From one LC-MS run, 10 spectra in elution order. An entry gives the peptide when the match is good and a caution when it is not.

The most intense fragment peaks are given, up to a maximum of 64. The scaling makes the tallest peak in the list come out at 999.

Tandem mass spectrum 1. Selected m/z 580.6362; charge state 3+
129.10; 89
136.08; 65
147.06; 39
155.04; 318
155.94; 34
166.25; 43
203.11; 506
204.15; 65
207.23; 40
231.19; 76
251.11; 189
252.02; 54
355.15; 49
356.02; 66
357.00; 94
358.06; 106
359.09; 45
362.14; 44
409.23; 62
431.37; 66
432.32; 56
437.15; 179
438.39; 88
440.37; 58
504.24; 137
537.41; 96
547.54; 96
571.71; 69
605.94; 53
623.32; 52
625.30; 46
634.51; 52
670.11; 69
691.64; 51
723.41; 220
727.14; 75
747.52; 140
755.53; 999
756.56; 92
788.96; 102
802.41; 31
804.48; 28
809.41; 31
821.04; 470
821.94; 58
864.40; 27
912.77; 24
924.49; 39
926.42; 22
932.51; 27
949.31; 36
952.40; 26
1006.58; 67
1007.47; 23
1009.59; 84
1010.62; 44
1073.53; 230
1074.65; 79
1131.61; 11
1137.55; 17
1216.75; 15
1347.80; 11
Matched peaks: 147.06 is y1+ +K; 504.24 is y4+ +PIM[Oxidation]; 802.41 is y6+ +LK[Carbamidomethyl]; 1073.53 is y9+ +PSS; 537.41 is y9++; 605.94 is y10++ +H; 634.51 is y11++ +G; 670.11 is y12++ +A; 727.14 is y13++ +N; 755.53 is y14++ +G; 821.04 is y15++ +M; 547.54 is y15+++; 231.19 is b2+ +VM; 129.10 is y1-H2O+; 203.11 is a2+; 1074.65 is y9+ iso1
Match: VMGNAGHPSSLK[Carbamidomethyl]PIM[Oxidation]K
Confidence: leaning, 70%

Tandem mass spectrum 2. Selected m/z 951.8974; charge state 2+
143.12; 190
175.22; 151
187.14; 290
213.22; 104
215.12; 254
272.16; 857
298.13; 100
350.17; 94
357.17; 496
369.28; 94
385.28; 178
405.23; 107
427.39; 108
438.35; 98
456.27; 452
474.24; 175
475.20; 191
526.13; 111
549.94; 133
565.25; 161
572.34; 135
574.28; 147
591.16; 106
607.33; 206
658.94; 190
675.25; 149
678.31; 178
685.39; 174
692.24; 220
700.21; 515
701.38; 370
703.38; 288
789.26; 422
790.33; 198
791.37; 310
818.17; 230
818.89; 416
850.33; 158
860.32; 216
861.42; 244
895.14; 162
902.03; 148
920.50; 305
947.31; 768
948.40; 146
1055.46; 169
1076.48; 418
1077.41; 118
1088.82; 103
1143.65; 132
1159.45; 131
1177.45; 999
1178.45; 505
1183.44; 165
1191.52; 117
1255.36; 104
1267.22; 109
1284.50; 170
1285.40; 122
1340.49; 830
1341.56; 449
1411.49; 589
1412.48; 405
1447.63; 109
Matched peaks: 175.22 is y1+ +R; 405.23 is y3+ +TE; 565.25 is y4+ +C[Carbamidomethyl]; 1183.44 is y9+; 1284.50 is y10+ +T; 1447.63 is y11+ +Y; 215.12 is b2+ +DV; 272.16 is b3+ +G; 385.28 is b4+ +L; 456.27 is b5+ +A; 438.35 is b5-H2O+; 1191.52 is b11-H2O+; 187.14 is a2+; 357.17 is a4+; 692.24 is a7+; 1285.40 is y10+ iso1
Match: DVGLAYTESC[Carbamidomethyl]P[Oxidation]EC[Carbamidomethyl]TER
Confidence: tentative, 60%

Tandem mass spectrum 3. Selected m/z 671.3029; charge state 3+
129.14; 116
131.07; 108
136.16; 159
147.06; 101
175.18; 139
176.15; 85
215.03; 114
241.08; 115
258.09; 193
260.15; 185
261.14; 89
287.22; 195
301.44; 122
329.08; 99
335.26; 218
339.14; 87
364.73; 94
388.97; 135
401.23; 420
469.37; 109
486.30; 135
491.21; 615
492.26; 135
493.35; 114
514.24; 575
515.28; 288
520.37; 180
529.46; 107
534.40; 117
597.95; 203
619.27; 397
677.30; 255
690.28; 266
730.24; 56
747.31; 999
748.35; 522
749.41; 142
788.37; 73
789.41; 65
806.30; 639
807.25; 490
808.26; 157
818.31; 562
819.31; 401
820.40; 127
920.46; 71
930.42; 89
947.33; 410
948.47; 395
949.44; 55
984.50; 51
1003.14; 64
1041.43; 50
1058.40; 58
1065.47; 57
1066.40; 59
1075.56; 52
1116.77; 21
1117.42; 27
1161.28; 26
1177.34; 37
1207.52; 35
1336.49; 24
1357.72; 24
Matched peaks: 175.18 is y1+ +R; 335.26 is y2+ +C[Carbamidomethyl]; 491.21 is y4+ +GV; 619.27 is y5+ +Q; 690.28 is y6+ +A; 747.31 is y7+ +G; 818.31 is y8+ +A; 947.33 is y9+ +E; 1075.56 is y10+ +Q; 287.22 is b2+ +[Carbamidomethyl]-TQ; 401.23 is b3+ +N; 514.24 is b4+ +I; 677.30 is b5+ +Y; 339.14 is b5++; 469.37 is b7++ +EM; 1065.47 is b8+ +Q; 597.95 is b9++ +E; 730.24 is y7-NH3+; 930.42 is y9-NH3+; 1058.40 is y10-NH3+; 529.46 is y10-H2O++; 788.37 is b6-H2O+; 920.46 is b7-NH3+; 131.07 is a1+; 806.30 is b6+ or y14++; 136.16 is Imm-Y; 492.26 is y4+ iso1; 748.35 is y7+ iso1
Match: [Carbamidomethyl]-TQNIYEMQEAGAQGVC[Carbamidomethyl]R
Confidence: leaning, 70%

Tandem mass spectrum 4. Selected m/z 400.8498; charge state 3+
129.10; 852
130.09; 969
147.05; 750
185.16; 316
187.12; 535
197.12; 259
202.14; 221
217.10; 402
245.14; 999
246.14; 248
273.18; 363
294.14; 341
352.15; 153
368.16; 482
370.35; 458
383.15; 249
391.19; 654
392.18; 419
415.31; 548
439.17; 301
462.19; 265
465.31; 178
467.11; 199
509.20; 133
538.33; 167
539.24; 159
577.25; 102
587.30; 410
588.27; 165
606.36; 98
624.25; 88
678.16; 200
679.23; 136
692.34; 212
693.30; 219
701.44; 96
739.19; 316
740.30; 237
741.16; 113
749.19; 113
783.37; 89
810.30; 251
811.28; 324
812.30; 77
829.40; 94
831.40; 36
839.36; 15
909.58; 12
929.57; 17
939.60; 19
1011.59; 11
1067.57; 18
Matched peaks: 147.05 is y1+ +K; 294.14 is y2+ +F; 391.19 is y3+ +P; 462.19 is y4+ +A; 577.25 is y5+ +D; 692.34 is y6+ +D; 829.40 is y7+ +H; 415.31 is y7++; 273.18 is b2+ +[Delta:H(2)C(2)]-DM; 509.20 is b4+ +VH; 624.25 is b5+ +D; 739.19 is b6+ +D; 370.35 is b6++; 810.30 is b7+ +A; 129.10 is y1-H2O+; 130.09 is y1-NH3+; 245.14 is a2+
Match: [Delta:H(2)C(2)]-DMVHDDAPFK
Confidence: fairly confident, 85%

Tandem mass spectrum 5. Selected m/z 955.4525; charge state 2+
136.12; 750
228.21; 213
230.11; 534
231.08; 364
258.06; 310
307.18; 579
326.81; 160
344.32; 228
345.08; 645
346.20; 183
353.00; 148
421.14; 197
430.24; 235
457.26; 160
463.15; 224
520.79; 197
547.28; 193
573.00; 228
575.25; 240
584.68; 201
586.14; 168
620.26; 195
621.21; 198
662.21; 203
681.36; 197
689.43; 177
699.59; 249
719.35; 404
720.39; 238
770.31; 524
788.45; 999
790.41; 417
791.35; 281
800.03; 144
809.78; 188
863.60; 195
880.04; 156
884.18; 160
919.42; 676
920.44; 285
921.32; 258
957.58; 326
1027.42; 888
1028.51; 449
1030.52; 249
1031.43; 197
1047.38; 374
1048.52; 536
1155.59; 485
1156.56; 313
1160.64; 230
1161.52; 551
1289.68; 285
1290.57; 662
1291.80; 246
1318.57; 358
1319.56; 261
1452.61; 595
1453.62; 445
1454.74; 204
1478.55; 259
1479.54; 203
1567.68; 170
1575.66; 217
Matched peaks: 307.18 is y2+ +C[Carbamidomethyl]K; 463.15 is y4+ +GV; 662.21 is y6+ +AQ; 719.35 is y7+ +G; 790.41 is y8+ +A; 919.42 is y9+ +E; 1048.52 is y10+ +Q[Deamidated]; 1161.52 is y11+ +L; 1290.57 is y12+ +E; 1453.62 is y13+ +Y; 230.11 is b2+ +TQ; 344.32 is b3+ +N; 457.26 is b4+ +I; 620.26 is b5+ +Y; 1030.52 is y10-H2O+; 136.12 is Imm-Y; 720.39 is y7+ iso1; 920.44 is y9+ iso1; 1454.74 is y13+ iso1
Match: TQNIYELQ[Deamidated]EAGAQGVC[Carbamidomethyl]K
Confidence: tentative, 60%
Lower-ranked matches: TQN[Deamidated]IYELQEAGAQGVC[Carbamidomethyl]K, doubtful, 20%; TQ[Deamidated]NIYELQEAGAQGVC[Carbamidomethyl]K, doubtful, 10%

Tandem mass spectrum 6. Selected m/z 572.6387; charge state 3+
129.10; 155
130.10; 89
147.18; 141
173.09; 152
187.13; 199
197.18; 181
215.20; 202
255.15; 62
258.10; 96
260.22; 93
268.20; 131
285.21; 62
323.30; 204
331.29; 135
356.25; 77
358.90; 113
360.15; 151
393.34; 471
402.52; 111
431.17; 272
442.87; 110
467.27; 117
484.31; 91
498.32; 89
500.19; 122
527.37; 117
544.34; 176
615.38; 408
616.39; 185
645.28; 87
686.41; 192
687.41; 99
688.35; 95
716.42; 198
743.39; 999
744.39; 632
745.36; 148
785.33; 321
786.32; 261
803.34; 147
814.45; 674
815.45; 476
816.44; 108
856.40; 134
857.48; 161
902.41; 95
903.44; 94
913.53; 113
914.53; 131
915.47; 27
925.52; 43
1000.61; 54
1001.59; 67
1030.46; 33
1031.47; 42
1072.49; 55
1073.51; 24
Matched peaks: 147.18 is y1+ +K; 260.22 is y2+ +I; 331.29 is y3+ +A; 544.34 is y5+ +NV; 615.38 is y6+ +A; 686.41 is y7+ +A; 743.39 is y8+ +G; 814.45 is y9+ +A; 913.53 is y10+ +V; 1000.61 is y11+ +S; 215.20 is b2+ +IT; 498.32 is b5+ +APD; 645.28 is b6+ +M[Oxidation]; 323.30 is b6++; 803.34 is b8+ +AS; 902.41 is b9+ +V; 1030.46 is b11+ +AG; 129.10 is y1-H2O+; 197.18 is b2-H2O+; 268.20 is b3-H2O+; 442.87 is b9-H2O++; 187.13 is a2+; 258.10 is a3+; 527.37 is y12-H2O++ or y5-NH3+; 785.33 is b17++ or b8-H2O+; 616.39 is y6+ iso1; 687.41 is y7+ iso1
Match: ITAPDM[Oxidation]ASVAGAANVAIK
Confidence: tentative, 60%
Lower-ranked matches: ITAPDMSSVAGAANVAIK, doubtful, 10%

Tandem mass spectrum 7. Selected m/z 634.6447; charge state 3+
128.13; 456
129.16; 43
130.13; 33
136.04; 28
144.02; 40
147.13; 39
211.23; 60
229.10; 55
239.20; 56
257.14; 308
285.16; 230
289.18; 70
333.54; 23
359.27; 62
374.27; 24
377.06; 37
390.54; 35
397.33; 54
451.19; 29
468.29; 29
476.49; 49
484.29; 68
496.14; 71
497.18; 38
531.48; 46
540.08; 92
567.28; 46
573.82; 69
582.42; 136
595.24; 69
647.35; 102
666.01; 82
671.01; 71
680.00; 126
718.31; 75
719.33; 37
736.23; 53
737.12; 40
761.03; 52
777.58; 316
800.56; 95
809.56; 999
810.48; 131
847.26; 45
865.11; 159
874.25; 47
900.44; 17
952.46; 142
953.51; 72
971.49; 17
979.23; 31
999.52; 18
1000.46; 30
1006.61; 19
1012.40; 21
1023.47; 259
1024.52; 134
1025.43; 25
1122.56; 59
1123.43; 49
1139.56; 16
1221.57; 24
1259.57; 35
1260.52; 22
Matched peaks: 147.13 is y1+ +K; 397.33 is y3+ +HI; 484.29 is y4+ +S; 647.35 is y5+ +Y; 718.31 is y6+ +A; 952.46 is y8+ +SF; 1023.47 is y9+ +A; 1122.56 is y10+ +V; 1259.57 is y11+ +H; 761.03 is y13++ +NM[Oxidation]; 809.56 is y14++ +P; 540.08 is y14+++; 285.16 is b2+ +[Acetyl]-IE; 496.14 is b4+ +PN; 800.56 is y14-H2O++; 865.11 is y15-H2O++; 128.13 is a1+; 257.14 is a2+; 136.04 is Imm-Y; 719.33 is y6+ iso1; 953.51 is y8+ iso1; 1024.52 is y9+ iso1; 1123.43 is y10+ iso1; 1260.52 is y11+ iso1
Match: [Acetyl]-IEPNM[Oxidation]HVASFAYSHIK
Confidence: fairly confident, 85%

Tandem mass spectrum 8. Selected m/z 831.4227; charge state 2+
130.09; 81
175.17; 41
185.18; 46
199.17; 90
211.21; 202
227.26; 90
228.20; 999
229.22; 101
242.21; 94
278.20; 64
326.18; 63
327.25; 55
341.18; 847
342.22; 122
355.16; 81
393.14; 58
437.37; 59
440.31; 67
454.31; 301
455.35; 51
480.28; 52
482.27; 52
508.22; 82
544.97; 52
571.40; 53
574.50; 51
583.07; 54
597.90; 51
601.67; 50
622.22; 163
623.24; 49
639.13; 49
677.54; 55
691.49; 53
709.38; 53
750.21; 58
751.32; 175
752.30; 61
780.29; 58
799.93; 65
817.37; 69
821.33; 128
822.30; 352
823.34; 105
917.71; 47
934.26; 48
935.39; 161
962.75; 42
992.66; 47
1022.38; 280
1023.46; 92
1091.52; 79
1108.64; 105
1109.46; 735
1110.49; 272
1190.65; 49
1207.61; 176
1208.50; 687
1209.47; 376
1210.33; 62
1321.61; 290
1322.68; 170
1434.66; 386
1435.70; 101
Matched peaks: 278.20 is y2+ +MK; 393.14 is y3+ +N[Deamidated]; 508.22 is y4+ +D; 622.22 is y5+ +N; 751.32 is y6+ +E; 822.30 is y7+ +A; 935.39 is y8+ +I; 1022.38 is y9+ +S; 1109.46 is y10+ +S; 1208.50 is y11+ +V; 1321.61 is y12+ +I; 1434.66 is y13+ +L; 228.20 is b2+ +VQ; 341.18 is b3+ +L; 454.31 is b4+ +I; 130.09 is y1-NH3+; 1091.52 is y10-H2O+; 1190.65 is y11-H2O+; 211.21 is b2-NH3+; 437.37 is b4-NH3+; 709.38 is b7-H2O+; 455.35 is b4+ iso1; 752.30 is y6+ iso1; 823.34 is y7+ iso1; 1023.46 is y9+ iso1; 1110.49 is y10+ iso1; 1209.47 is y11+ iso1; 1322.68 is y12+ iso1; 1435.70 is y13+ iso1
Match: VQLIVSSIAENDN[Deamidated]MK
Confidence: fairly confident, 95%

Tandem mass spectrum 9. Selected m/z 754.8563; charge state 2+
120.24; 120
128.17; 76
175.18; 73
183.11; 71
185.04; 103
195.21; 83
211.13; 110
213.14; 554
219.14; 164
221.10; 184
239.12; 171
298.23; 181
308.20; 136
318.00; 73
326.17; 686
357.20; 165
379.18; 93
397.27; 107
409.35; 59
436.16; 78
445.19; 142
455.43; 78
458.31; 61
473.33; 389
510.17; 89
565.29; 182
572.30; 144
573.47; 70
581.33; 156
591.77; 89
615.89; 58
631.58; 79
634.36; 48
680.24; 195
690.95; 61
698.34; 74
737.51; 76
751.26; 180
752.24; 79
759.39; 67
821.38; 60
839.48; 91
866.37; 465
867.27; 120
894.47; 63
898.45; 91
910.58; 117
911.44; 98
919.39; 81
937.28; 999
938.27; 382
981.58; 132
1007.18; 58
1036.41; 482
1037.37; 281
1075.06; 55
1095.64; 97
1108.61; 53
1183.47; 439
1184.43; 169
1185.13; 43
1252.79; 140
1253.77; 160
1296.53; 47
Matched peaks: 175.18 is y1+ +R; 436.16 is y3+ +TC[Carbamidomethyl]; 565.29 is y4+ +E; 680.24 is y5+ +D; 751.26 is y6+ +A; 866.37 is y7+ +D; 937.28 is y8+ +A; 1036.41 is y9+ +V; 1183.47 is y10+ +F; 1296.53 is y11+ +I; 213.14 is b2+ +[Acetyl]-LG; 326.17 is b3+ +I; 473.33 is b4+ +F; 572.30 is b5+ +V; 318.00 is y2-NH3+; 919.39 is y8-H2O+; 195.21 is b2-H2O+; 308.20 is b3-H2O+; 128.17 is a1+; 185.04 is a2+; 298.23 is a3+; 445.19 is a4+; 120.24 is Imm-F; 573.47 is b5+ iso1; 752.24 is y6+ iso1; 867.27 is y7+ iso1; 938.27 is y8+ iso1; 1037.37 is y9+ iso1; 1184.43 is y10+ iso1
Match: [Acetyl]-LGIFVADADETC[Carbamidomethyl]R
Confidence: leaning, 80%

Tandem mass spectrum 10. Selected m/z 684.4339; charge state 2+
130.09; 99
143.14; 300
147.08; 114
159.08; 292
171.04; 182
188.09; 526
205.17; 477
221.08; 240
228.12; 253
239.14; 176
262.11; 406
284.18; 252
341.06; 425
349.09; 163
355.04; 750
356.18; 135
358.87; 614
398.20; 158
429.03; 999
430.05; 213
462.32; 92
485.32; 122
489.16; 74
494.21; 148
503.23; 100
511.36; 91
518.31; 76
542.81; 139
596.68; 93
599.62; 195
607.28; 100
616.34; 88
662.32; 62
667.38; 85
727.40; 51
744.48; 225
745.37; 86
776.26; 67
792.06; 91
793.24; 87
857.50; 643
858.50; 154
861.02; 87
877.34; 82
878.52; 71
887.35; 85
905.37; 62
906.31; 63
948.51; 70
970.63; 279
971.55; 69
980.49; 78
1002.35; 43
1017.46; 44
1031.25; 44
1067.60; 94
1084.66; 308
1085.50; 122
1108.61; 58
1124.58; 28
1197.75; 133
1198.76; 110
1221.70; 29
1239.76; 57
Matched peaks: 147.08 is y1+ +K; 503.23 is y4+ +N[Deamidated]LK; 616.34 is y5+ +L; 744.48 is y6+ +Q; 857.50 is y7+ +L; 429.03 is y7++; 970.63 is y8+ +I; 1084.66 is y9+ +N; 542.81 is y9++; 1197.75 is y10+ +L; 599.62 is y10++; 171.04 is b2+ +GI; 284.18 is b3+ +L; 398.20 is b4+ +N; 511.36 is b5+ +I; 980.49 is b9+; 1221.70 is b11+ +LK; 130.09 is y1-NH3+; 485.32 is y4-H2O+; 727.40 is y6-NH3+; 1067.60 is y9-NH3+; 494.21 is b5-NH3+; 607.28 is b6-NH3+; 143.14 is a2+; 745.37 is y6+ iso1; 858.50 is y7+ iso1; 971.55 is y8+ iso1; 1085.50 is y9+ iso1; 1198.76 is y10+ iso1
Match: GILNILQLN[Deamidated]LKK
Confidence: fairly confident, 95%

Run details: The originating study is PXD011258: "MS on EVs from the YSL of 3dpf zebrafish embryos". Sample organism: Danio rerio. The study characterises extracellular vesicles (exosomes) in zebrafish using CD63-pHluorin as a marker. EVs from cultured zebrafish fibroblasts were profiled first. Then EVs from dissociated 3 dpf embryos expressing CD63-pHluorin in the yolk syncytial layer were enriched by GFP-trap and compared with a background pull-down from non-expressing control embryos. Embryos dissociated with collagenase I; exosomes isolated from supernatant by ultracentrifugation; GFP-trap enrichment; nanoLC C18 100 min gradient on Orbitrap Fusion, HCD with ion trap MS2. Experimental condition: material: extracellular vesicles. The digest was prepared with trypsin. Instrument: LTQ Orbitrap; fragmentation: HCD. Expect fragment mass errors of up to 0.5 m/z.